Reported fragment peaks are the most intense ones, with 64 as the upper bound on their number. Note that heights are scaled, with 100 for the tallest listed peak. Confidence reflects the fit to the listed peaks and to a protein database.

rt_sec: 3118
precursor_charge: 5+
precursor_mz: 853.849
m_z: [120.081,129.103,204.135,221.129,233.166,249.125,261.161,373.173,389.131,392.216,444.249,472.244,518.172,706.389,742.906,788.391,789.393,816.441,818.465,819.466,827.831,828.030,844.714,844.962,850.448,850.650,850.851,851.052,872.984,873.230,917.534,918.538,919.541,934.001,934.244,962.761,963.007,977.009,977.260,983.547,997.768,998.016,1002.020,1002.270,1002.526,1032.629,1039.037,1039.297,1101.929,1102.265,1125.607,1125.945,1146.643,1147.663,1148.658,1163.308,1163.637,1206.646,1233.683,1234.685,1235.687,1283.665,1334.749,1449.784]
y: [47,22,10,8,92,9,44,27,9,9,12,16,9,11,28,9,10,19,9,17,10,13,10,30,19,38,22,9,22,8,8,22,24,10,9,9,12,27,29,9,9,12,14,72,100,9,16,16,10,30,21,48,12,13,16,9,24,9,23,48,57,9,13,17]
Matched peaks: {"204.135": "y2", "742.906": "y14++", "816.441": "y15++", "872.984": "y16++", "1101.929": "y29+++", "1125.607": "y30+++", "1163.308": "y31+++", "261.161": "b2", "129.103": "y1-H2O", "233.166": "a2", "850.448": "p-NH3^5", "389.131": "int TGDD", "120.081": "immonium F", "850.650": "p-NH3^5 iso1", "850.851": "p-NH3^5 iso2", "851.052": "p-NH3^5 iso3", "1102.265": "y29+++ iso1", "1125.945": "y30+++ iso1", "1163.637": "y31+++ iso1"}
Peptide call: IFTGDDELADELDSRFLIDINKLFPEEQAETLKAAIGK, probability 0.30; alternatively IFTGDDELADELDSRFLIDINKLFPEEQAETIKAAIGK, probability 0.30
The sequence fits with Ile and with Leu.
Probable co-eluting peptide: SGLDVSDIVLEALASSK, charge 2, m/z 852.46; its peaks: b4 373.173, y4 392.216, b5 472.244, y8 818.465, y9 917.534

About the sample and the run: Organisms in this study: Nitratidesulfovibrio vulgaris str. Hildenborough and Methanococcus maripaludis S2. Sample details: material: whole cells; medium: CCMA medium, anaerobic, 37 °C; time: stationary phase. The sample was digested using trypsin. The peptide ions were fragmented by HCD; the mass spectrometer was Orbitrap Exploris 480.